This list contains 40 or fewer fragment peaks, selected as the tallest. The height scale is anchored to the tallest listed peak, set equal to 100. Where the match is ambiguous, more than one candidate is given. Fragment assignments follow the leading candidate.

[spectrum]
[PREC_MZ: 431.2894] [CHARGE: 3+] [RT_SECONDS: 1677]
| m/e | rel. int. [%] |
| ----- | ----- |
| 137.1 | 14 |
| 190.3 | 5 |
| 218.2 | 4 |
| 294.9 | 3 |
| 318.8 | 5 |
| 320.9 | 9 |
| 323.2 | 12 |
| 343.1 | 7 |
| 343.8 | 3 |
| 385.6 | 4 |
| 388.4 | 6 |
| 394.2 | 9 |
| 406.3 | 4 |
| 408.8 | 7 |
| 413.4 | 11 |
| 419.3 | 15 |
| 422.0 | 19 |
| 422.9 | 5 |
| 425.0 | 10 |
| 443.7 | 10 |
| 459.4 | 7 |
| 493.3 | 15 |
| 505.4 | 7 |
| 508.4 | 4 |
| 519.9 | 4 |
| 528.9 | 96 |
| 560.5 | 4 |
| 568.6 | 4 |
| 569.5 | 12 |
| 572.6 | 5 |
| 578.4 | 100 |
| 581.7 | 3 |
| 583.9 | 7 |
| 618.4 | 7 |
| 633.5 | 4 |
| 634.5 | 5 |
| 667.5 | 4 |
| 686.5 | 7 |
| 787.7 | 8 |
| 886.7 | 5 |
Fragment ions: 137.1 y1-H2O | 218.2 b2-H2O | 294.9 b6-H2O^2 | 323.2 y3 | 343.8 y6^2 | 388.4 b4-H2O | 394.2 y7^2 | 406.3 b4 | 443.7 y8^2 | 459.4 y4 | 493.3 y9^2 | 505.4 b5 | 519.9 y10-H2O^2 | 528.9 y10^2 | 560.5 b11-H2O^2 | 569.5 b11^2 or y11-H2O^2 | 572.6 y5 | 578.4 y11^2 | 686.5 y6 | 886.7 y8
Sequences that fit: {"K(+8)VAVVTNLK(+8)PAK(+8)": "99%"}
Modifications: a heavy SILAC label on K1, a heavy SILAC label on K9 and a heavy SILAC label on K12
Chemical formula: C40[13C]18H106N10[15N]6O15
Error: +1.1 ppm
Explained intensity: 70%
Cleavages seen: 9 of 11
Precursor neutral mass: 1290.846 Da

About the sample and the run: The sample derives from Staphylococcus aureus subsp. aureus str. Newman. The digestion used trypsin. The method of fragmentation was CID. The fragment scans are low resolution (about ±0.5 m/z).